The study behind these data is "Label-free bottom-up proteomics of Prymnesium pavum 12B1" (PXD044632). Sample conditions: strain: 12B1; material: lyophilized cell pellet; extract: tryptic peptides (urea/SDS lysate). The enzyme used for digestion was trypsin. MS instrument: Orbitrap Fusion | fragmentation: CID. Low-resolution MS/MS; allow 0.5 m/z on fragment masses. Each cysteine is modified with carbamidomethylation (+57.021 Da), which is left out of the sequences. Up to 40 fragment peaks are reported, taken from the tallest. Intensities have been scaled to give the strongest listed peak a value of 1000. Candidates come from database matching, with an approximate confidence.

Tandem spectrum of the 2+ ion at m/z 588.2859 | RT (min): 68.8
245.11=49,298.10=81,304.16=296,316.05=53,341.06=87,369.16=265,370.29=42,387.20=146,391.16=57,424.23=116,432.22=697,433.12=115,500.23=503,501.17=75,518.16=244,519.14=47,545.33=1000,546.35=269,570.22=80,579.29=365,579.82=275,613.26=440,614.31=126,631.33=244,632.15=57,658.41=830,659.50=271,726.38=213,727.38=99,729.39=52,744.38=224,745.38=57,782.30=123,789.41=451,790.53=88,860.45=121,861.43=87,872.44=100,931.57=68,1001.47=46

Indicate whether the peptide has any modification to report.
The answer is no.

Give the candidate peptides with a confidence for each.
EDAAMLLQER - 99%

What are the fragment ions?
y4 (545.33) | y5 (658.41) | y3 (432.22) | b5-H2O (500.23) | y6 (789.41) | b6-H2O (613.26) | parent-H2O++ (579.29) | y2 (304.16) | y5 isotope (659.50) | y4 isotope (546.35) | b4-H2O (369.16) | b6 (631.33) | b5 (518.16) | b7 (744.38) | b7-H2O (726.38) | b4 (387.20) | b6-H2O isotope (614.31) | y7 (860.45) | y3 isotope (433.12) | b8 (872.44) | b7-H2O isotope (727.38) | y6 isotope (790.53) | b3-H2O (298.10) | b5-H2O isotope (501.17) | y8 (931.57) | b6 isotope (632.15) | b7 isotope (745.38) | b3 (316.05) | b2 (245.11) | b5 isotope (519.14) | b9 (1001.47) | b4-H2O isotope (370.29)

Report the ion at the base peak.
The peak at m/z 545.33 belongs to y4, i.e. the last 4 residues (LQER), charge 1+.